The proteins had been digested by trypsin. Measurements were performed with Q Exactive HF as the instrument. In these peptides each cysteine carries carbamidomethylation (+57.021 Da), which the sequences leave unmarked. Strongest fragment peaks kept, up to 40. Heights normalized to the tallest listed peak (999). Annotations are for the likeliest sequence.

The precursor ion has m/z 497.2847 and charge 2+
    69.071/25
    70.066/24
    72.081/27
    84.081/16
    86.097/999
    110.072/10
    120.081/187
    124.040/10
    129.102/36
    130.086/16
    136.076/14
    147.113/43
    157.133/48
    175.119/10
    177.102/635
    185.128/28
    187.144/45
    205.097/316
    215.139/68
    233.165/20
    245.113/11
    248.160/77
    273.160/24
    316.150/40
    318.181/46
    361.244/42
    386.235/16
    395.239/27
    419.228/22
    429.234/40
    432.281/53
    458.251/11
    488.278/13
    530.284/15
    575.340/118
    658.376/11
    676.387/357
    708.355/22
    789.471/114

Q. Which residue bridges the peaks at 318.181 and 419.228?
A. gap=101.047; residue=threonine (T); residue mass=101.048

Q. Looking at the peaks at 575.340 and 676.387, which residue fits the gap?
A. The spacing of 101.047 matches threonine (T), whose residue mass is 101.048.

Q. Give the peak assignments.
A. [(147.113, "y1 +K"), (248.160, "y2 +T"), (361.244, "y3 +L"), (432.281, "y4 +A"), (575.340, "y5 +E(me)"), (676.387, "y6 +T"), (789.471, "y7 +I"), (395.239, "y7^2"), (205.097, "b2 +GF"), (318.181, "b3 +I"), (419.228, "b4 +T"), (129.102, "y1-H2O"), (130.086, "y1-NH3"), (658.376, "y6-H2O"), (386.235, "y7-H2O^2"), (177.102, "a2"), (488.278, "p-H2O^2"), (157.133, "internal AL-CO"), (185.128, "internal AL"), (187.144, "internal IT-CO"), (215.139, "internal IT"), (245.113, "internal TE(me)"), (316.150, "internal TE(me)A"), (429.234, "internal ITE(me)A"), (84.081, "imm(K-NH3)"), (86.097, "imm(L/I)"), (120.081, "imm(F)")]

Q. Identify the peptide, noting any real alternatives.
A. GFITE(me)ALTK (high)

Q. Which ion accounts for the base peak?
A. At m/z 86.097: imm(L/I), corresponding to the immonium ion of leucine or isoleucine.

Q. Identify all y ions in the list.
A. y1, y2, y3, y4, y5, y6 and y7.